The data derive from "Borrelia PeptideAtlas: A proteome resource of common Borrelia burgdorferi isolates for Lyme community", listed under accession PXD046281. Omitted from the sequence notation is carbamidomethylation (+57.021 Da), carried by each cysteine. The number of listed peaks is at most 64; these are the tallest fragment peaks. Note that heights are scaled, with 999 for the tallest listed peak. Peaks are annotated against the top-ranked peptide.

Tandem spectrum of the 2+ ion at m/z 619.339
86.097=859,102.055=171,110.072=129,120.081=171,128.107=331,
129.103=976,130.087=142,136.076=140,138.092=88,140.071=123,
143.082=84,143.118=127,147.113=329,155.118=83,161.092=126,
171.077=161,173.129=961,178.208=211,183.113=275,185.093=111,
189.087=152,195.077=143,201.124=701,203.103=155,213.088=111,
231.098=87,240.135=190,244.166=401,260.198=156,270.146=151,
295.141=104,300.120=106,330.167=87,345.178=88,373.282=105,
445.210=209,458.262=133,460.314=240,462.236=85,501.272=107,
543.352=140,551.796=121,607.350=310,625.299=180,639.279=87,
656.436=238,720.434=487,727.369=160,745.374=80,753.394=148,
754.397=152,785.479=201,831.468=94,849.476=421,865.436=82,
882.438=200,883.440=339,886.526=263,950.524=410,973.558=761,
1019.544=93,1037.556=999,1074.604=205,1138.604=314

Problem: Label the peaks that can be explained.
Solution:
147.113: y1 +K
260.198: y2 +L
373.282: y3 +L
460.314: y4 +S
607.350: y5 +M[+15.9949]
720.434: y6 +I
849.476: y7 +E
950.524: y8 +T
1037.556: y9 +S
1138.604: y10 +T
201.124: b2 +VT
129.103: y1-H2O
130.087: y1-NH3
543.352: y5-CH4SO
656.436: y6-CH4SO
785.479: y7-CH4SO
831.468: y7-H2O
886.526: y8-CH4SO
973.558: y9-CH4SO
1019.544: y9-H2O
1074.604: y10-CH4SO
183.113: b2-H2O
270.146: b3-H2O
173.129: a2
161.092: int TS-CO
171.077: int TS-H2O
189.087: int TS
203.103: int TE-CO
213.088: int TE-H2O
231.098: int TE
86.097: immonium L/I
102.055: immonium E

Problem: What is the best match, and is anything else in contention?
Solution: VTSTEIM[+15.9949]SLLK (firm)

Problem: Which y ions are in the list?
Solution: y1, y2, y3, y4, y5, y6, y7, y8, y9 and y10.